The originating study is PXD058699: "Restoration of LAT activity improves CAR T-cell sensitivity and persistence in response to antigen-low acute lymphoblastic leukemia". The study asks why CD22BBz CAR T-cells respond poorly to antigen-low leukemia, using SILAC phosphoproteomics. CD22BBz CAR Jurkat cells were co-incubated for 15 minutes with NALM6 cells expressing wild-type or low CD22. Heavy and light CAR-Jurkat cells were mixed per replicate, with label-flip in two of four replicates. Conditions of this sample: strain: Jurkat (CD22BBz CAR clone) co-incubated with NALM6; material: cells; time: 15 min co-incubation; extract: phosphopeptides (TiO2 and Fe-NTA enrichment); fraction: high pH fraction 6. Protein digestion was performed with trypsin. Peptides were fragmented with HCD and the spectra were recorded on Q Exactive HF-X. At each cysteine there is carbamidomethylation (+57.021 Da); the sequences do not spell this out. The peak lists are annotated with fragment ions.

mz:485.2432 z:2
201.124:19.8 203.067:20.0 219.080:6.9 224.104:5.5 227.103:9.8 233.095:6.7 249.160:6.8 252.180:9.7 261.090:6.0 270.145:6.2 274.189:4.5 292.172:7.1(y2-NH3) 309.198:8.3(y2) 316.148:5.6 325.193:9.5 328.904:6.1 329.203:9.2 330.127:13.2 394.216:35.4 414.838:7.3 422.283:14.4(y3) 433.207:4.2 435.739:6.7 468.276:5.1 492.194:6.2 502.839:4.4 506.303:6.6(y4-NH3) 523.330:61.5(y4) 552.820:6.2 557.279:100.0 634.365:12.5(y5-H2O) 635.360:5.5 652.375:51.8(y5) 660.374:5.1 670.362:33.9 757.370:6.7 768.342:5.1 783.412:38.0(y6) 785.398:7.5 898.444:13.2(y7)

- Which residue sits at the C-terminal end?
  Residue: arginine (R).

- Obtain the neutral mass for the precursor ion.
  The neutral mass is 968.472 Da, from (m/z − 1.00728) × 2.

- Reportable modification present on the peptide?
  Yes, it is modified: a heavy SILAC label on R8.

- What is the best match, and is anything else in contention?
  ADMETLQR(+6.02) (99%)

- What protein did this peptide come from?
  Threonine--tRNA ligase 1, cytoplasmic (TARS1, P26639), residues 289 to 296.